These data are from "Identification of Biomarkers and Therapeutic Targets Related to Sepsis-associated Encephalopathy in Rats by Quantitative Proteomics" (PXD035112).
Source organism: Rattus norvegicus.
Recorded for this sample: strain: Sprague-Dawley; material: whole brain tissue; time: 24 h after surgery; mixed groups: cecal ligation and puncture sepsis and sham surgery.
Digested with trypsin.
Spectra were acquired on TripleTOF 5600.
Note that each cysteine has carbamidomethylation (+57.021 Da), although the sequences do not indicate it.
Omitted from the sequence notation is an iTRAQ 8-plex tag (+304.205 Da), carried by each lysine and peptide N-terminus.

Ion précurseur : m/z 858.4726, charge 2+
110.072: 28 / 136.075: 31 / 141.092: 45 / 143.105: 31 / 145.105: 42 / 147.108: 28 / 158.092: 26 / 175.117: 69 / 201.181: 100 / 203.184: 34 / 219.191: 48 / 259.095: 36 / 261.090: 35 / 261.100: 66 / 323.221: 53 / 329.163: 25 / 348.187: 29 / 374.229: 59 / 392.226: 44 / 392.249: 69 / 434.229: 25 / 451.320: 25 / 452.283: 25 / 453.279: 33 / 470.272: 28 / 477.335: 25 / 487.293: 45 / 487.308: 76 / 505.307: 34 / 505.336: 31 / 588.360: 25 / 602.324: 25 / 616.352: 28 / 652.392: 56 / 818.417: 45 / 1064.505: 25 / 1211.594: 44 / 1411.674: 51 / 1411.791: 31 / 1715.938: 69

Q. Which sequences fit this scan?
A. SLFVFSEDNVVR (99%)

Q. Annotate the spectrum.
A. 158.092 y1-NH3; 175.117 y1; 392.249 b1; 470.272 y4-NH3; 477.335 a2; 487.293 y4; 487.308 b2-H2O; 505.336 b2; 602.324 y5; 652.392 b3; 1211.594 y10

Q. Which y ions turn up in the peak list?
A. y1, y4, y5 and y10.

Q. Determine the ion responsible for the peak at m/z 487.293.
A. Ion y4 is the peak at m/z 487.293: the last 4 residues (NVVR), charge 1+.

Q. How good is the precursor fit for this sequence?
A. A theoretical m/z of 858.4671 puts the error at +6.4 ppm.